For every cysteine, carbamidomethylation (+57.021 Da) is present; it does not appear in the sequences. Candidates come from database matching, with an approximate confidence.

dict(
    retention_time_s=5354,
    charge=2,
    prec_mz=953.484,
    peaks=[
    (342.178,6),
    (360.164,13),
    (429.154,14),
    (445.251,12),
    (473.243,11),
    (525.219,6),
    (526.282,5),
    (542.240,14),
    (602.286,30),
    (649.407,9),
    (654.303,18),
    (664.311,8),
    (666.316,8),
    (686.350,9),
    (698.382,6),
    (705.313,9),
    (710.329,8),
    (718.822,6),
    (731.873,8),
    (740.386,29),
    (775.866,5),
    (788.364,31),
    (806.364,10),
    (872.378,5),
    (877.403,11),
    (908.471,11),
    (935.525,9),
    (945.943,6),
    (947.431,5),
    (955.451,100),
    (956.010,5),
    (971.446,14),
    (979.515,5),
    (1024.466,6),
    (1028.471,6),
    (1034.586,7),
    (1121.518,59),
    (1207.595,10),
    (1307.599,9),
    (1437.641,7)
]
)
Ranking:
- PCGNICGLVGVDQYLIK (0.90)
Molecular formula: C83H136N22O25S2 | Theoretical neutral mass: 1904.9488 Da | Share of listed intensity explained: 13% | Bonds covered: 5 of 16 | Precursor neutral mass: 1904.953 Da | Specificity: one end was not made by the enzyme | Residues whose order the peaks leave open: P1-N4, C6-L8, V11-K17
Interpreted peaks: 935.525 -> y8; 1034.586 -> y9; 429.154 -> b4; 542.240 -> b5; 872.378 -> b8; 971.446 -> b9; 1028.471 -> b10; 525.219 -> b5-NH3

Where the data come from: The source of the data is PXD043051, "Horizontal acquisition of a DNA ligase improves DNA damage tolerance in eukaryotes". Sample origin: Adineta vaga. Conditions of this sample: material: whole animal soluble protein extract. Digest: trypsin. These spectra were measured on timsTOF Pro.